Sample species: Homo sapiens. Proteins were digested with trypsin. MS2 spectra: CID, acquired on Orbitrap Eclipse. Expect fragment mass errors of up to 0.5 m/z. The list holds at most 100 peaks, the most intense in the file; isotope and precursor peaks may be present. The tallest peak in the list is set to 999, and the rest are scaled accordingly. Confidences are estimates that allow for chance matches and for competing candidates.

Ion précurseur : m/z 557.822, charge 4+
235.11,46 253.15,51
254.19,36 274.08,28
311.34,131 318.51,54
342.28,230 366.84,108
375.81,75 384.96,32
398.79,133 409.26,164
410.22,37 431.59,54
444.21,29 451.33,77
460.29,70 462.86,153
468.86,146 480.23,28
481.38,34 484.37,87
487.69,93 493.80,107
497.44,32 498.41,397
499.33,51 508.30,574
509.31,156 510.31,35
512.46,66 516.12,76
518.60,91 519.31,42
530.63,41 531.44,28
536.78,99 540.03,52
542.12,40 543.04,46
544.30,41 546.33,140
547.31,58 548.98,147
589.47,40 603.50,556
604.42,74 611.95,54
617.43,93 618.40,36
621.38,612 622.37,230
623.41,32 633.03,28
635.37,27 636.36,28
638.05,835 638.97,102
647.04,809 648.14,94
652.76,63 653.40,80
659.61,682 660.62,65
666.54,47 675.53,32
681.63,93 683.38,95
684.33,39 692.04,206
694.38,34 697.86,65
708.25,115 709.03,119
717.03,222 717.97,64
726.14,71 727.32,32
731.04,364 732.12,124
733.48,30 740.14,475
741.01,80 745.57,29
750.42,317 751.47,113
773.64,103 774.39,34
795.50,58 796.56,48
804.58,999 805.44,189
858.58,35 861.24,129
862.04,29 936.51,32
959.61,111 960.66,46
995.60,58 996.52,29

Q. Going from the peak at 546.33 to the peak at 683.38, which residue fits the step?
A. gap=137.05; residue=histidine (H); residue mass=137.06

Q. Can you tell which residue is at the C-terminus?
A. It is histidine (H).

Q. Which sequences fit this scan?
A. (tmtpro)-LQHIQAPLSWELVRPH
Reliability: very high
Alternative assignments: none

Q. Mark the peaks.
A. y2-H2O at 235.11 | y2 at 253.15 | y5++ at 311.34 | b4++ at 398.79 | y3 at 409.26 | y3 iso1 at 410.22 | b5++ at 462.86 | y7++ at 468.86 | b6++ at 498.41 | y4 at 508.30 | y4 iso1 at 509.31 | b2 at 546.33 | b2 iso1 at 547.31 | b8++ at 603.50 | y10++ at 617.43 | y5 at 621.38 | y5 iso1 at 622.37 | b9-H2O++ at 638.05 | b9++ at 647.04 | b14+++ at 659.61 | b3 at 683.38 | b3 iso1 at 684.33 | b15+++ at 692.04 | y12++ at 717.03 | b10-H2O++ at 731.04 | b10++ at 740.14 | y6 at 750.42 | y6 iso1 at 751.47 | y13++ at 773.64 | b11++ at 804.58 | b12++ at 861.24 | y7 at 936.51 | b6 at 995.60 | b6 iso1 at 996.52